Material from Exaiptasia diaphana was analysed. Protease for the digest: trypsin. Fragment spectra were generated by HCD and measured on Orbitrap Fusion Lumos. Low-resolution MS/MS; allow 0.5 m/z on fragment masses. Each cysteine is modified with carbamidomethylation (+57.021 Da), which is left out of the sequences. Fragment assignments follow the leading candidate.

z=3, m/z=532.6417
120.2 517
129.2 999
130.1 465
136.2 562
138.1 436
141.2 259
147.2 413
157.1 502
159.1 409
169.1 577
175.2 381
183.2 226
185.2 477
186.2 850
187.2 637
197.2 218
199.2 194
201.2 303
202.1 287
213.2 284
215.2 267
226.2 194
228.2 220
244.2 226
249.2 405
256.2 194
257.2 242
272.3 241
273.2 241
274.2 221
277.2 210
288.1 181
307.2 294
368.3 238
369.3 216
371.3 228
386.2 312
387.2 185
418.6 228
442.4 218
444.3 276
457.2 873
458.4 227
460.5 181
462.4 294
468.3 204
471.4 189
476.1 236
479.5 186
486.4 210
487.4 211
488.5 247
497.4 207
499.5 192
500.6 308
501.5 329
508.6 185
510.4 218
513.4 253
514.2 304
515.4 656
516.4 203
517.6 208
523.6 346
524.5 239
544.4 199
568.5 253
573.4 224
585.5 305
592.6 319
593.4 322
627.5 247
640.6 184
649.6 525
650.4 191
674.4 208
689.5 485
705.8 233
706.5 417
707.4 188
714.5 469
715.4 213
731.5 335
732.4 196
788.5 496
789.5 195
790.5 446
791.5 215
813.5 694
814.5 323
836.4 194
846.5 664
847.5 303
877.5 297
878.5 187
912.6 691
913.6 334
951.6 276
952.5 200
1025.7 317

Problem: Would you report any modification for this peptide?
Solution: Nope.

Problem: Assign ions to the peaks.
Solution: 147.2 y_1 +K, 457.2 y_4 +PNV, 585.5 y_5 +K, 714.5 y_6 +E, 813.5 y_7 +V, 912.6 y_8 +V, 1025.7 y_9 +I, 513.4 y_9++, 592.6 y_11++ +SA, 649.6 y_12++ +N, 186.2 b_2 +GQ, 228.2 y_2-H2O, 458.4 y_4 iso1, 715.4 y_6 iso1, 814.5 y_7 iso1, 913.6 y_8 iso1

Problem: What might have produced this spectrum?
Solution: {"GQLNSAIVVEKPNVK": 0.99}

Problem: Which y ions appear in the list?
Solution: y1, y4, y5, y6, y7, y8, y9, y11 and y12.